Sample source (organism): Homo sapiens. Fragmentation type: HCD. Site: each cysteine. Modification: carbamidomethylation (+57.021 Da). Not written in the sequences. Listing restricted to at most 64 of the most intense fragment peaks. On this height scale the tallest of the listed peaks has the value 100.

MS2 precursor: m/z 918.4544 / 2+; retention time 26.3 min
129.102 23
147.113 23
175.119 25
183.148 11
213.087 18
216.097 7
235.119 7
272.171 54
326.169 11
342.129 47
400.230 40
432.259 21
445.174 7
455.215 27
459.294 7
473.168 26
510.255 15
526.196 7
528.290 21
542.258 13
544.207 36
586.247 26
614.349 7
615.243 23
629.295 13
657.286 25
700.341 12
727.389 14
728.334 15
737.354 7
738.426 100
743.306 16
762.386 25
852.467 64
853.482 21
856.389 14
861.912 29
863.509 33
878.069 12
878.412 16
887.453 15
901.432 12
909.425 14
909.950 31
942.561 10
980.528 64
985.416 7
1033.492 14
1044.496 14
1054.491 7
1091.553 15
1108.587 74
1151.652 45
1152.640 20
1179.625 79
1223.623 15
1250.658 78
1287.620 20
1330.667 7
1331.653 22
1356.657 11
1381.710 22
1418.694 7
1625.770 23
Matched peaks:
| m/z | ion |
|---|---|
| 175.119 | y1 |
| 183.148 | a2 |
| 213.087 | PD internal |
| 272.171 | y2 |
| 326.169 | b3 |
| 342.129 | PDE internal |
| 400.230 | y3 |
| 455.215 | b4 |
| 473.168 | PDEM internal |
| 528.290 | y4 |
| 544.207 | PDEMA internal |
| 586.247 | b5 |
| 615.243 | PDEMAA internal |
| 629.295 | a6 |
| 657.286 | b6 |
| 728.334 | b7 |
| 738.426 | y6 |
| 852.467 | y7 |
| 856.389 | b8 |
| 861.912 | y15²⁺ |
| 909.950 | precursor-NH3²⁺ |
| 980.528 | y8 |
| 1091.553 | y9-NH3 |
| 1108.587 | y9 |
| 1179.625 | y10 |
| 1250.658 | y11 |
| 1381.710 | y12 |
| 1418.694 | b13-H2O |
| 1625.770 | y14 |
Proposed sequence: IPDEMAAQQNPLQQPR
Est. probability: 0.99
Formula: C77H126N24O26S
Calculated monoisotopic mass: 1834.8996 Da
Share of listed intensity explained: 66%
Species: Homo sapiens
Precursor neutral mass: 1834.894 Da
Order taken from the database: P11-L12